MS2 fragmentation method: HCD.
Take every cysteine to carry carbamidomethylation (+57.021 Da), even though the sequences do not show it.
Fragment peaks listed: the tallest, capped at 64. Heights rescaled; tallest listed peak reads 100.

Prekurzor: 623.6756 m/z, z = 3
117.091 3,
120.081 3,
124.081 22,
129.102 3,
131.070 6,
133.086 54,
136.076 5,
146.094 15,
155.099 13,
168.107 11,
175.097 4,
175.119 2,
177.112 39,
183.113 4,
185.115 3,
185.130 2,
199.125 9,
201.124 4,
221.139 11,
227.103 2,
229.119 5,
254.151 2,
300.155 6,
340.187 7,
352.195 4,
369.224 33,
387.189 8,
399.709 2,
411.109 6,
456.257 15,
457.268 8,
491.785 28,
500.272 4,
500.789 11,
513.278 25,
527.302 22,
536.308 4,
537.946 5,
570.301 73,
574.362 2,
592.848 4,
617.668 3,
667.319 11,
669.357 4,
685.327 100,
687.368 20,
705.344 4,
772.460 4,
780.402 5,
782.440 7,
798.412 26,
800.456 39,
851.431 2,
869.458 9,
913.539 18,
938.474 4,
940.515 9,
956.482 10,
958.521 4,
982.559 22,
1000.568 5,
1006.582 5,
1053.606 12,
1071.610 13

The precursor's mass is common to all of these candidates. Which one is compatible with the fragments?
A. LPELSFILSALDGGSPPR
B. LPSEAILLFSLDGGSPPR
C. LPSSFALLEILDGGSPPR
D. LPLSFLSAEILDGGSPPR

A; LPELSFILSALDGGSPPR.

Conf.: 99%
What each peak is:
mz,ion
175.119,y1
369.224,y3
185.115,y3 2+
456.257,y4
513.278,y5
570.301,y6
685.327,y7
798.412,y8
399.709,y8 2+
956.482,y10
340.187,b3
687.368,b6
800.456,b7
913.539,b8
1000.568,b9
1071.610,b10
352.195,y3-NH3
667.319,y7-H2O
780.402,y8-H2O
851.431,y9-H2O
938.474,y10-H2O
669.357,b6-H2O
782.440,b7-H2O
982.559,b9-H2O
1053.606,b10-H2O
772.460,a7
617.668,precursor-H2O 3+
183.113,internal LS-H2O
185.130,internal AL
201.124,internal LS
227.103,internal PE
229.119,internal LD
300.155,internal ALD
387.189,internal SALD
120.081,imm(F)